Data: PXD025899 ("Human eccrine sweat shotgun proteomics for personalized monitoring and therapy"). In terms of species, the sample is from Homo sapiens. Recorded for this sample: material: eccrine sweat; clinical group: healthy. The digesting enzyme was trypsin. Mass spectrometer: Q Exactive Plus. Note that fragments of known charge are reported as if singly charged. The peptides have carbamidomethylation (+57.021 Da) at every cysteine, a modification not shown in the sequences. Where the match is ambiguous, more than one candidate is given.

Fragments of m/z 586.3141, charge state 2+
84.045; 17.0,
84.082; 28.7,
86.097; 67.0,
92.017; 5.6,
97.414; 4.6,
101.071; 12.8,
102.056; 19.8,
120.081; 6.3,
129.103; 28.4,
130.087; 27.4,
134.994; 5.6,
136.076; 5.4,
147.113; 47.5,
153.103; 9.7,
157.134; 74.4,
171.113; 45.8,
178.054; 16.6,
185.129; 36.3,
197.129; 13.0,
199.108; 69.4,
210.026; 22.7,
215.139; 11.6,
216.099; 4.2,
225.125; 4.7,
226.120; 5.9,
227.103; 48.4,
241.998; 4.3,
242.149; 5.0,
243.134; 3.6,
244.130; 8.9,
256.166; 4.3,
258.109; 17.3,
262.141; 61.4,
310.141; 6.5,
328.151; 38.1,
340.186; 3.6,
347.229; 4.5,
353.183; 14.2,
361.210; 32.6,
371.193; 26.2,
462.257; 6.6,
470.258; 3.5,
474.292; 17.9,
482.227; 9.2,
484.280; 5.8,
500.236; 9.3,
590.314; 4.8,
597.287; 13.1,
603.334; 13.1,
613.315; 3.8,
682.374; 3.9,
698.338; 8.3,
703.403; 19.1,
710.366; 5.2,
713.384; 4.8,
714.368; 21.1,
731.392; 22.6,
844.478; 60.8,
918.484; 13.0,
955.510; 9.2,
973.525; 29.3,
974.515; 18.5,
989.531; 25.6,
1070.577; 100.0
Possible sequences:
* TPEIQEIVDK (99%)
Calculated mass: 1170.6132 Da
Error: +0.4 ppm
Share of listed intensity explained: 74%
Cleavages seen: 9 of 9
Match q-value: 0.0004
Source protein: Cystatin-A (CSTA, P01040)
Neutral mass: 1170.614 Da
Cleavage: one end was not made by the enzyme
Annotation:
- 84.045: imm. E-H2O
- 84.082: imm. K-NH3
- 86.097: imm. L/I
- 101.071: imm. Q
- 102.056: imm. E
- 129.103: y1-H2O
- 130.087: y1-NH3
- 147.113: y1
- 171.113: a2
- 199.108: b2
- 215.139: int EI-CO
- 225.125: int EI-H2O
- 227.103: int PE
- 242.149: int IQ
- 243.134: int EI
- 244.130: y2-H2O
- 258.109: int QE
- 262.141: y2
- 310.141: b3-H2O
- 328.151: b3
- 340.186: int PEI
- 353.183: int EIQ-H2O
- 361.210: y3
- 371.193: int EIQ
- 474.292: y4
- 484.280: int IQEI
- 500.236: int EIQE
- 597.287: int PEIQE
- 603.334: y5
- 698.338: b6
- 713.384: y6-H2O
- 714.368: y6-NH3
- 731.392: y6
- 844.478: y7
- 955.510: y8-H2O
- 973.525: y8
- 1070.577: y9